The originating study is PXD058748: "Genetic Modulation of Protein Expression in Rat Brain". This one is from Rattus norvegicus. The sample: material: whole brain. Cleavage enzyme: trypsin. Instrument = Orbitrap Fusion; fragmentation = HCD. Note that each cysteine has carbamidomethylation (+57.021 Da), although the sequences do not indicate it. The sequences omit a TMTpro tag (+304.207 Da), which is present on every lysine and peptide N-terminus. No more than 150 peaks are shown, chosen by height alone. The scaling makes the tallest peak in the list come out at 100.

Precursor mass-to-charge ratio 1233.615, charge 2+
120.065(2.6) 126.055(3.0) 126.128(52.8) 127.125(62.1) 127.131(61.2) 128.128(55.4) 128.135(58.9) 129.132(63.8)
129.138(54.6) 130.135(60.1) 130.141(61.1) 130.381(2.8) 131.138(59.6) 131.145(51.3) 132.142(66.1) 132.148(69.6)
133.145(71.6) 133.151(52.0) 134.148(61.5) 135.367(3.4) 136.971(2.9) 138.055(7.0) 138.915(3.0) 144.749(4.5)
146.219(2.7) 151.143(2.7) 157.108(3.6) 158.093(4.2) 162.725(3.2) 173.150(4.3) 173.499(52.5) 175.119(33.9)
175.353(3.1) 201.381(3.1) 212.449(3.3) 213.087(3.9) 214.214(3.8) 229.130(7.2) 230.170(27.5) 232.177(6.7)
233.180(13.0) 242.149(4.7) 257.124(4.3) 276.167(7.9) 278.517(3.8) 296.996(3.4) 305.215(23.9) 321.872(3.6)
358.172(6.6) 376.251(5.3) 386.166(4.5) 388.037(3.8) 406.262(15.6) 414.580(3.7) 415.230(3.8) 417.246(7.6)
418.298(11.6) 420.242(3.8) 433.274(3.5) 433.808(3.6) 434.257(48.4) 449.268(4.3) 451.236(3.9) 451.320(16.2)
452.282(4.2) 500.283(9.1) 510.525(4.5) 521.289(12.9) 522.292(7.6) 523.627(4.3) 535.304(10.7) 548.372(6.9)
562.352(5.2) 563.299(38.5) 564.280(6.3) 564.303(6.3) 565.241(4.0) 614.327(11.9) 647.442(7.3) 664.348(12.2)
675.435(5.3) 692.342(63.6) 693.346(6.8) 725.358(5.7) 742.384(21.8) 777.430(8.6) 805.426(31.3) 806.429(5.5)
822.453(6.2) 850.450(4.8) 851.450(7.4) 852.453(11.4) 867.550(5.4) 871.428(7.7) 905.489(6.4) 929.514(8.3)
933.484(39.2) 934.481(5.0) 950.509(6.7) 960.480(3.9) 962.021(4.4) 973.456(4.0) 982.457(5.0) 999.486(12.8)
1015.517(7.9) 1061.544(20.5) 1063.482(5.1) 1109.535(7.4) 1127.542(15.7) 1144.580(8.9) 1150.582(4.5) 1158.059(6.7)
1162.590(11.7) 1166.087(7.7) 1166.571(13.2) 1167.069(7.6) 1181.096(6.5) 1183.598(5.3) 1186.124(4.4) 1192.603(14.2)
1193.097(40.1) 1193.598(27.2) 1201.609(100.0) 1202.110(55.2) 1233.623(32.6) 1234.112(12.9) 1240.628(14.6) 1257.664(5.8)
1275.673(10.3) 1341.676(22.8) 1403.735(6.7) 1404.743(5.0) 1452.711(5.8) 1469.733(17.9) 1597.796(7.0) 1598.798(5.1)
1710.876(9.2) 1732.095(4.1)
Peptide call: EEELQQTLQQEQNM(+15.99)LER
Confidence: 0.90
Close rivals: nothing close
Modifications: oxidation on M14 | Molecular formula: C95[13C]7H169N27[15N]2O39S | Monoisotopic mass: 2465.2029 Da | Matched intensity: 74% | Order taken from the database: Q10-N13, L15-E16
Peaks accounted for: 126.128 [tag reporter] | 127.125 [tag reporter] | 127.131 [tag reporter] | 128.128 [tag reporter] | 128.135 [tag reporter] | 129.132 [tag reporter] | 129.138 [tag reporter] | 130.135 [tag reporter] | 130.141 [tag reporter] | 131.138 [tag reporter] | 131.145 [tag reporter] | 132.142 [tag reporter] | 132.148 [tag reporter] | 133.145 [tag reporter] | 133.151 [tag reporter] | 134.148 [tag reporter] | 157.108 [y1-H2O] | 158.093 [y1-NH3] | 175.119 [y1] | 305.215 [whole tag] | 358.172 [QQT internal] | 386.166 [QQE internal] | 406.262 [a1] | 417.246 [y3] | 434.257 [b1] | 500.283 [y4-CH4SO] | 535.304 [a2] | 563.299 [b2] | 564.280 [y4] | 564.303 [b2 iso1] | 614.327 [y5-CH4SO] | 664.348 [a3] | 692.342 [b3] | 693.346 [b3 iso1] | 742.384 [y6-CH4SO] | 777.430 [a4] | 805.426 [b4] | 806.429 [b4 iso1] | 871.428 [y7-CH4SO] | 905.489 [a5] | 933.484 [b5] | 934.481 [b5 iso1] | 999.486 [y8-CH4SO] | 1061.544 [b6] | 1063.482 [y8] | 1127.542 [y9-CH4SO] | 1144.580 [b7-H2O] | 1162.590 [b7] | 1201.609 [parent-CH4SO 2+] | 1202.110 [parent-CH4SO 2+ iso1] | 1240.628 [y10-CH4SO] | 1257.664 [b8-H2O] | 1275.673 [b8] | 1341.676 [y11-CH4SO] | 1403.735 [b9] | 1404.743 [b9 iso1] | 1469.733 [y12-CH4SO] | 1597.796 [y13-CH4SO] | 1598.798 [y13-CH4SO iso1] | 1710.876 [y14-CH4SO]